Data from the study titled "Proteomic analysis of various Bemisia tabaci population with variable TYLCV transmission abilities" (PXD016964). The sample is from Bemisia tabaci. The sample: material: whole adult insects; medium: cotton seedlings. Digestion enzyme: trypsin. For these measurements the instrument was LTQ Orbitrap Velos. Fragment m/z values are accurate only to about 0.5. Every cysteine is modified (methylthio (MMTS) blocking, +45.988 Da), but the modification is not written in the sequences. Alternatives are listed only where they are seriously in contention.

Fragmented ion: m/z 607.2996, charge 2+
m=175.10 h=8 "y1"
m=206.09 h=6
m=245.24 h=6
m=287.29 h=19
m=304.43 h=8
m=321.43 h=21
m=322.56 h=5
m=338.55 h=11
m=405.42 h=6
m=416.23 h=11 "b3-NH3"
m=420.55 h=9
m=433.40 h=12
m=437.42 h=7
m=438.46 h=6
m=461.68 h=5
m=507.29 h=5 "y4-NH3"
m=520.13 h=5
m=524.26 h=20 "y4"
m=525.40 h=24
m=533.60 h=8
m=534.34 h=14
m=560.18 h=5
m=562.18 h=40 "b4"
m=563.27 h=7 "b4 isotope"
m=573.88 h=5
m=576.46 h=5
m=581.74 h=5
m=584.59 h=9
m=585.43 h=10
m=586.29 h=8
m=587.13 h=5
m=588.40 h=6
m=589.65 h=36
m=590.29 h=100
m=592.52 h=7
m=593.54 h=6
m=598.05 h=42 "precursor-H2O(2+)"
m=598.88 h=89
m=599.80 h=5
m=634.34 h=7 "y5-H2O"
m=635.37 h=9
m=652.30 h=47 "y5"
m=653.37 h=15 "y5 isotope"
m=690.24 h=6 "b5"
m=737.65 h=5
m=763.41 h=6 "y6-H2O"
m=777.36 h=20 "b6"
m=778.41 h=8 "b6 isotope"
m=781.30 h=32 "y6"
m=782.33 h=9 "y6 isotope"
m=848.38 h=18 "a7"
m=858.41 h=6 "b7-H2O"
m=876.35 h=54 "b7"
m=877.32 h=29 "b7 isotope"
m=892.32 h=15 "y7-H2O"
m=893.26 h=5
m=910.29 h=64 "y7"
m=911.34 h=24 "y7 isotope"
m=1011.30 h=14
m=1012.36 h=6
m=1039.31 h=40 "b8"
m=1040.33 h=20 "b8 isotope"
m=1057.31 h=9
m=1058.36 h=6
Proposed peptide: FREEQSVYR
Estimated probability: 99%
PTMs: none
Chemical formula: C53H80N16O17
Share of listed intensity explained: 51%
Bonds covered: 7 of 8
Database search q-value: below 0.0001
Residues the ladder does not order: F1-R2